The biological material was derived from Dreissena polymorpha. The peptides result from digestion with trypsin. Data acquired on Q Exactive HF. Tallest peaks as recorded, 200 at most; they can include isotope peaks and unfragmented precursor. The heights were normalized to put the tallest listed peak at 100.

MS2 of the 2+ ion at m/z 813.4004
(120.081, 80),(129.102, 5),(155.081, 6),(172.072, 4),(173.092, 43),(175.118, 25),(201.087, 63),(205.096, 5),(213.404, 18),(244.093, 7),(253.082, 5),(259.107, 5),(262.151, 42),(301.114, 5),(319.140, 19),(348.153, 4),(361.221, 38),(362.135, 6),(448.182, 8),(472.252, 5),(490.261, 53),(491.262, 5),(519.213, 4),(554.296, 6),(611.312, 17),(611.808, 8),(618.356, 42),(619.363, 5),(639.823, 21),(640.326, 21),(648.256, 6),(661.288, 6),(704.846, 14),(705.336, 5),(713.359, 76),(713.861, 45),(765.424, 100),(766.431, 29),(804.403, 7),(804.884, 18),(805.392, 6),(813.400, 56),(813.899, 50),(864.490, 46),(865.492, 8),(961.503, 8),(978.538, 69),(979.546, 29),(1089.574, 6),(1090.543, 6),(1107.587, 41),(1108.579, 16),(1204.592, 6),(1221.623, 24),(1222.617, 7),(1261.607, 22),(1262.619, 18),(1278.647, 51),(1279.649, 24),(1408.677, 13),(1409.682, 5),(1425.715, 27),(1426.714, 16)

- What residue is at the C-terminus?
  Arginine, i.e. R.

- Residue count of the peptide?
  Length: 14 residues.

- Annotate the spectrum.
  175.118 is y1 +R | 262.151 is y2 +S | 361.221 is y3 +V | 490.261 is y4 +E | 618.356 is y5 +K | 765.424 is y6 +F | 864.490 is y7 +V | 978.538 is y8 +N | 1107.587 is y9 +E | 554.296 is y9^2+ | 1221.623 is y10 +N | 611.312 is y10^2+ | 1278.647 is y11 +G | 639.823 is y11^2+ | 1425.715 is y12 +F | 713.359 is y12^2+ | 201.087 is b2 +AE | 348.153 is b3 +F | 519.213 is b5 +GN | 648.256 is b6 +E | 472.252 is y4-18 | 961.503 is y8-17 | 1089.574 is y9-18 | 1090.543 is y9-17 | 1204.592 is y10-17 | 1261.607 is y11-17 | 1408.677 is y12-17 | 704.846 is y12-17^2+ | 173.092 is a2 | 804.403 is precursor-18^2+ | 804.884 is precursor-17^2+ | 813.400 is precursor^2+ | 172.072 is internal-GN | 205.096 is internal-FG | 244.093 is internal-NE | 301.114 is internal-GNE | 319.140 is internal-FGN | 448.182 is internal-EFGN | 120.081 is immonium F | 491.262 is y4 M+1 | 611.808 is y10^2+ M+1 | 619.363 is y5 M+1 | 640.326 is y11^2+ M+1 | 713.861 is y12^2+ M+1 | 766.431 is y6 M+1 | 805.392 is precursor-17^2+ M+1 | 813.899 is precursor^2+ M+1 | 865.492 is y7 M+1 | 979.546 is y8 M+1 | 1222.617 is y10 M+1 | 1262.619 is y11-17 M+1 | 1279.649 is y11 M+1 | 1409.682 is y12-17 M+1 | 1426.714 is y12 M+1

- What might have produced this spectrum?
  {"AEFGNENVFKEVSR": 0.99}

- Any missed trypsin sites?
  1 altogether: after K10.